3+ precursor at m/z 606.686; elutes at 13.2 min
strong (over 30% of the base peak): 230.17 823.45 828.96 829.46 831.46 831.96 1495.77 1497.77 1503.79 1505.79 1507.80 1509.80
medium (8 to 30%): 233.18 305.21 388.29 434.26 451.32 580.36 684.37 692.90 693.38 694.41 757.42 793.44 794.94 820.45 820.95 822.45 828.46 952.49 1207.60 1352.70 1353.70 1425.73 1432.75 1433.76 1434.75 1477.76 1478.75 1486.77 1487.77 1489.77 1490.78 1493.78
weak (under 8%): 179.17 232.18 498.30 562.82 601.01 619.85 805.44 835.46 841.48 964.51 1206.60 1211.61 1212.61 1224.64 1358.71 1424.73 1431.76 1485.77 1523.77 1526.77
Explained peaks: 451.32 = y_1 +K(+304.21), 580.36 = y_2 +E, 694.41 = y_3 +N, 823.45 = y_4 +E, 952.49 = y_5 +E, 692.90 = y_6++ +K(+304.21), 434.26 = b_1 +(+304.21)-E, 498.30 = b_3++ +K(+304.21)E, 562.82 = b_4++ +E, 619.85 = b_5++ +N, 684.37 = b_6++ +E, 805.44 = y_4-H2O, 601.01 = precursor-NH3+++, 305.21 = intact tag
Best hit: (+304.21)-EK(+304.21)EENEK(+304.21), strong
Molecular formula: C60[13C]21H135N13[15N]6O26; Theoretical neutral mass: 1817.0352 Da; Bond coverage: 6 of 6; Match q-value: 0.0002; Order not shown by the fragments: none

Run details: Species: Homo sapiens. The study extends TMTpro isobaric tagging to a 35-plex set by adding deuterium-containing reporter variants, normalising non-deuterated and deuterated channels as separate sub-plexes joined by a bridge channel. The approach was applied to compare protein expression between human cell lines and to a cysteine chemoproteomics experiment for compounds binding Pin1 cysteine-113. Enzyme: trypsin. Fragmentation technique: HCD.